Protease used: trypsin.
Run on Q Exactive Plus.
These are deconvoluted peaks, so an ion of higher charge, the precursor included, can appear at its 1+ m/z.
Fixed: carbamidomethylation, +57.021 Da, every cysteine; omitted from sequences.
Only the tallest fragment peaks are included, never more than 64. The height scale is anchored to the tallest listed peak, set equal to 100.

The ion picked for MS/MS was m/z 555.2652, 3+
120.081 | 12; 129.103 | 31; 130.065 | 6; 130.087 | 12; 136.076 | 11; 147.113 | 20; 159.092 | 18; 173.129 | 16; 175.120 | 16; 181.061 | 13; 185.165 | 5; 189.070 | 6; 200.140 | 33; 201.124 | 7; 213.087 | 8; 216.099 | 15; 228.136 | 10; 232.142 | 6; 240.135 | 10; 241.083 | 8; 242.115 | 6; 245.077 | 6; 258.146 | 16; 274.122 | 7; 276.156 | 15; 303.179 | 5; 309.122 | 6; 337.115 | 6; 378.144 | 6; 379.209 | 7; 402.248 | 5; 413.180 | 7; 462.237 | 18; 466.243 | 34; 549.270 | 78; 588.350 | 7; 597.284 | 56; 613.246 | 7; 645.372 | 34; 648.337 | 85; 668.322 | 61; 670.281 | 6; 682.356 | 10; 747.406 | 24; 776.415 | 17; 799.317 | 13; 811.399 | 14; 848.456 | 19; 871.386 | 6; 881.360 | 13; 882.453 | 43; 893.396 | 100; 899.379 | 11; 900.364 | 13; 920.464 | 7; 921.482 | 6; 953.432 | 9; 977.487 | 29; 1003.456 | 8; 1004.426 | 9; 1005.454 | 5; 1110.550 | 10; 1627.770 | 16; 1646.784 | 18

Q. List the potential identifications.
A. {"QEEKDGETVVSWEK": 0.99}

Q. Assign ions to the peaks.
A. y1-18 at 129.103; y1-17 at 130.087; y1 at 147.113; imm W at 159.092; b2-17 at 241.083; y2-18 at 258.146; y2 at 276.156; y3 at 462.237; y4 at 549.270; b5-17 at 613.246; y5 at 648.337; y6 at 747.406; b7-17 at 799.317; y7 at 848.456; b8-18 at 899.379; b8-17 at 900.364

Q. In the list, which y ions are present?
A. y1, y2, y3, y4, y5, y6 and y7.

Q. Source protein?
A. Chaperone protein HtpG (htpG_1, A0A377M6L2), residues 89 to 102 (not unique: other genes encoding it, 1).

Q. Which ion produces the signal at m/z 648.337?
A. The ion y5 accounts for m/z 648.337: the last 5 residues (VSWEK), charge 1+.